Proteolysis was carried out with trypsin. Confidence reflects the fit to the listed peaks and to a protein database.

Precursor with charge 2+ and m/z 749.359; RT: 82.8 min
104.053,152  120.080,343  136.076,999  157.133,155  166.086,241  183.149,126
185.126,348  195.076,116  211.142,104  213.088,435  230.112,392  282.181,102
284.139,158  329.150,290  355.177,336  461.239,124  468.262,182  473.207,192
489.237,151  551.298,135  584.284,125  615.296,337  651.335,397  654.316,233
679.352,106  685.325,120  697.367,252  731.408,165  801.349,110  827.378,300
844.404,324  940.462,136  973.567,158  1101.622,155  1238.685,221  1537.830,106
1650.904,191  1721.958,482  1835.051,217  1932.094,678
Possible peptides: {"TQPWAIM[Oxidation]PDLYF": 0.99}
Modifications: oxidation on M7 | Monoisotopic mass: 1496.7010 Da | Matched intensity: 57% | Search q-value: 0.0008 | Specificity: one end was not made by the enzyme | Order not shown by the fragments: T1-Q2, P3-A5, P8-L10
Ion assignments:
104.053,152[Imm-M]  120.080,343[Imm-F]  136.076,999[Imm-Y]  157.133,155[n/a]  166.086,241[y1]  183.149,126[n/a]
185.126,348[n/a]  195.076,116[n/a]  211.142,104[n/a]  213.088,435[b2-NH3]  230.112,392[b2]  282.181,102[n/a]
284.139,158[internal PW]  329.150,290[y2]  355.177,336[internal PWA]  461.239,124[n/a]  468.262,182[internal PWAI]  473.207,192[internal IM[Oxidation]PD]
489.237,151[internal PDLY]  551.298,135[n/a]  584.284,125[b5]  615.296,337[internal PWAIM[Oxidation]]  651.335,397[n/a]  654.316,233[y5]
679.352,106[b6-H2O]  685.325,120[n/a]  697.367,252[b6]  731.408,165[n/a]  801.349,110[y6]  827.378,300[b7-NH3]
844.404,324[b7]  940.462,136[n/a]  973.567,158[n/a]  1101.622,155[n/a]  1238.685,221[n/a]  1537.830,106[n/a]
1650.904,191[n/a]  1721.958,482[n/a]  1835.051,217[n/a]  1932.094,678[n/a]